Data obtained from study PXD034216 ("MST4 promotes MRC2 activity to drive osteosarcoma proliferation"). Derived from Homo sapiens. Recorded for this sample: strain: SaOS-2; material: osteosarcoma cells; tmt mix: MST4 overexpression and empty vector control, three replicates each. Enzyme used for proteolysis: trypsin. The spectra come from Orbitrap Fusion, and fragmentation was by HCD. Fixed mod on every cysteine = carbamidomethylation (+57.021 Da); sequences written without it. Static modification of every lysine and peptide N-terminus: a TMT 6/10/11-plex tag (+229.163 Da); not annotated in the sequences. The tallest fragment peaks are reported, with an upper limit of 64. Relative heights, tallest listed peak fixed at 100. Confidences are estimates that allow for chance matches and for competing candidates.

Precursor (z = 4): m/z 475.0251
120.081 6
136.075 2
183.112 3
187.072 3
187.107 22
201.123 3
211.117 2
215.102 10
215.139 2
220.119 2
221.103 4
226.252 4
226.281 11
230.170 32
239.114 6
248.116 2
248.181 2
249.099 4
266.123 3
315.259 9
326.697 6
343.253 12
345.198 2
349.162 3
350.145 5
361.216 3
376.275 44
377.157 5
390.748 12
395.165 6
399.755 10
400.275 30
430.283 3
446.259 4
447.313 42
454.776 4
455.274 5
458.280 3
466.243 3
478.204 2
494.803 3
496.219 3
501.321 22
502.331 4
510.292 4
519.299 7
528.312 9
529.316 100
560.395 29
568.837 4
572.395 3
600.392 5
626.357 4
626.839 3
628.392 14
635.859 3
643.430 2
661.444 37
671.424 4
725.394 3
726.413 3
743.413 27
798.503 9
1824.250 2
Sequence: IGEVDVEQHTLAK
Probability correct: 99%
Elemental formula: C78[13C]8H143N19[15N]2O26
Theoretical neutral mass: 1896.0722 Da
Share of listed intensity explained: 84%
Cleavages seen: 11 of 12
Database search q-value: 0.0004
Protein's organism: Homo sapiens
What each peak is: 376.275 = y1, 447.313 = y2, 560.395 = y3, 661.444 = y4, 798.503 = y5, 399.755 = y5^2+, 528.312 = y7^2+, 343.253 = b1, 400.275 = b2, 529.316 = b3, 628.392 = b4, 743.413 = b5, 430.283 = y2-NH3, 643.430 = y4-H2O, 390.748 = y5-H2O^2+, 454.776 = y6-H2O^2+, 455.274 = y6-NH3^2+, 519.299 = y7-H2O^2+, 568.837 = y8-H2O^2+, 626.839 = y9-NH3^2+, 725.394 = b5-H2O, 315.259 = a1, 501.321 = a3, 600.392 = a4, 187.072 = GE internal, 187.107 = VD-CO internal, 211.117 = HT-CO internal, 215.102 = VD internal, 215.139 = TL internal, 221.103 = HT-H2O internal, 239.114 = HT internal, 266.123 = QH internal, 377.157 = EQH-H2O internal, 395.165 = EQH internal, 230.170 = cleaved tag